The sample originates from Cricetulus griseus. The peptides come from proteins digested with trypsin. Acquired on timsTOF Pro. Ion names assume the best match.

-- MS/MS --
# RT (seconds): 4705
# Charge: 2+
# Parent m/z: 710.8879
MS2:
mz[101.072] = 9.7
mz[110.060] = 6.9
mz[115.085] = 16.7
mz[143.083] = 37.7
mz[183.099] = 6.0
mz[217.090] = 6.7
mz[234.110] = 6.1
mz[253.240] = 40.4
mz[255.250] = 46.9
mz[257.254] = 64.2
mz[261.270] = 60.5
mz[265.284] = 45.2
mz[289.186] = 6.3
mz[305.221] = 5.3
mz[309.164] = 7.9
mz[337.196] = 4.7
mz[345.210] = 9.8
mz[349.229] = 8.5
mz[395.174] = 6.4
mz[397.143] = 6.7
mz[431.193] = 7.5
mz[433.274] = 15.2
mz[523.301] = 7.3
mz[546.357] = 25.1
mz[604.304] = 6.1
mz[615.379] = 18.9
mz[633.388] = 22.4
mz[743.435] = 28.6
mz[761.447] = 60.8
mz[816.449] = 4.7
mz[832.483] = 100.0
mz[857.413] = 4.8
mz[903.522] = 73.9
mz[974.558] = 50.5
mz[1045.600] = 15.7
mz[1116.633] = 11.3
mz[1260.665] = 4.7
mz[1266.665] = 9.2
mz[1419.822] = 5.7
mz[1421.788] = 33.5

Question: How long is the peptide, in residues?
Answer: 12 residues.

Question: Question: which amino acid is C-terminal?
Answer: Residue: asparagine (N).

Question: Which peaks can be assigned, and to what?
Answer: 234.110 -> y2, 433.274 -> b1, 546.357 -> b2, 633.388 -> b3, 761.447 -> b4, 832.483 -> b5, 903.522 -> b6, 974.558 -> b7, 1045.600 -> b8, 1116.633 -> b9, 857.413 -> y10-H2O, 615.379 -> b3-H2O, 743.435 -> b4-H2O, 115.085 -> AA-CO internal, 143.083 -> AA internal, 101.072 -> Q immonium

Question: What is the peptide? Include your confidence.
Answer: (+304.21)-QLSQAAAAAATN (0.99)

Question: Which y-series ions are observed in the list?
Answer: y2.

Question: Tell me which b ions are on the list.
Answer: b1, b2, b3, b4, b5, b6, b7, b8 and b9.

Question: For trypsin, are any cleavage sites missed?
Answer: No missed sites.

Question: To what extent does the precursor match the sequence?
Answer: The calculated value is m/z 710.8894, and the resulting error is -2.1 ppm.